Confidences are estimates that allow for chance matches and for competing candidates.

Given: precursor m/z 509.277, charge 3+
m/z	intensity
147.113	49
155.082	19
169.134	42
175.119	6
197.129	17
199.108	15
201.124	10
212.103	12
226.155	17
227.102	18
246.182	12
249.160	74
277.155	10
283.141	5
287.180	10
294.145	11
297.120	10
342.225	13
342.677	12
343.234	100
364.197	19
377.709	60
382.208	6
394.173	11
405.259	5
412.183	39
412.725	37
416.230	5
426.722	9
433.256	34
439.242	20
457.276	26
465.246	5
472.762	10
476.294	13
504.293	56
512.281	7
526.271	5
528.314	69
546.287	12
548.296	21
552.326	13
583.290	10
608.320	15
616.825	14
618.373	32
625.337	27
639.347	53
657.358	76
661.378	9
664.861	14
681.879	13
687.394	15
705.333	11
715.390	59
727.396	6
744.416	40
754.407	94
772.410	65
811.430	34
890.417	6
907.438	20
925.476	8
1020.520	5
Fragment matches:
y1+: 147.113
y2+: 246.182
y3+: 343.234
y4+: 457.276
y5+: 528.314
y6+: 657.358
y7+: 754.407
y7++: 377.709
y8+: 811.430
y9+: 925.476
y12++: 625.337
y13++: 681.879
b2+: 277.155
b3+: 433.256
b4+: 504.293
b6+: 715.390
b7+: 772.410
y6-H2O+: 639.347
y12-NH3++: 616.825
b3-NH3+: 416.230
b8-NH3++: 426.722
b10-H2O++: 526.271
b11-H2O++: 583.290
a2+: 249.160
a3+: 405.259
a6+: 687.394
a7+: 744.416
GP internal: 155.082
PV-CO internal: 169.134
PV internal: 197.129
PE-CO internal: 199.108
PN internal: 212.103
PE internal: 227.102
APN internal: 283.141
ANPV internal: 382.208
PEAN internal: 412.183
RAPN internal: 439.242
Matches:
- YIRAPNGPEANPVK [0.99]
Modifications: none
Formula: C68H108N20O20
Monoisotopic mass: 1524.8049 Da
Intensity explained: 77%
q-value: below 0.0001
Measured neutral mass: 1524.809 Da

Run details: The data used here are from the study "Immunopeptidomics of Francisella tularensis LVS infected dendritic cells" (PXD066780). The spectra come from peptides that were not subjected to protease digestion. The mass spectrometer used for acquisition was Q Exactive.